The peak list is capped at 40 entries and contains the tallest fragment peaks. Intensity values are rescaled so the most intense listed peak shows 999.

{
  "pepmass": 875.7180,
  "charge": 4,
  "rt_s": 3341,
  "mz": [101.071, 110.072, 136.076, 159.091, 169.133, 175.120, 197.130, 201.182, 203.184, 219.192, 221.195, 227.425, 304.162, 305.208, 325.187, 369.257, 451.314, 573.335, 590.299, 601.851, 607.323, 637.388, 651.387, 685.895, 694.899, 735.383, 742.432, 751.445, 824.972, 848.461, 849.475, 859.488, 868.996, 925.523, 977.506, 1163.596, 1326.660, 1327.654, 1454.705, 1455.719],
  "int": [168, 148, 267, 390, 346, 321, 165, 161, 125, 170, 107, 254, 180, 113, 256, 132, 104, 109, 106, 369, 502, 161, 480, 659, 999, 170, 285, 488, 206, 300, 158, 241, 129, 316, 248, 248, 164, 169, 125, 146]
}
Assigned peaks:
- y1+ +R, 175.120
- y5+, 607.323
- y5++, 304.162
- y6+ +Q, 735.383
- y7+ +I, 848.461
- y8+ +E, 977.506
- y9+ +W, 1163.596
- y10+ +Y, 1326.660
- y11+ +Q, 1454.705
- b1++ +(itraq8)-K(itraq8), 369.257
- b5++, 573.335
- b6++ +G, 601.851
- b7++ +V, 651.387
- b8++ +S, 694.899
- b9++ +L, 751.445
- b10++ +F, 824.972
- b12++ +SN, 925.523
- y5-NH3+, 590.299
- b8-H2O++, 685.895
- b9-H2O++, 742.432
- b11-H2O++, 859.488
- int(PV-CO), 169.133
- int(PV), 197.130
- int(PVQ), 325.187
- immonium Q, 101.071
- immonium Y, 136.076
- immonium W, 159.091
- y10+ isotope, 1327.654
- y11+ isotope, 1455.719
Sequences that fit:
1) (itraq8)-K(itraq8)ASYSGVSLFSNPVQYWEIQPSTFR: confident
Chemical formula: C148[13C]14H243N39[15N]2O45
Calculated monoisotopic mass: 3498.8397 Da
Intensity explained: 84%
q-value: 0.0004

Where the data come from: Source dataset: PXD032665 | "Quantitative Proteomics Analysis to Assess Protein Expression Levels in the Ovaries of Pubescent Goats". The material is from Capra hircus. The sample: strain: Anhui white goat; material: ovary; itraq mix: prepubertal and pubertal ovaries. The protein sample was treated with trypsin for digestion. These spectra were measured on Q Exactive HF.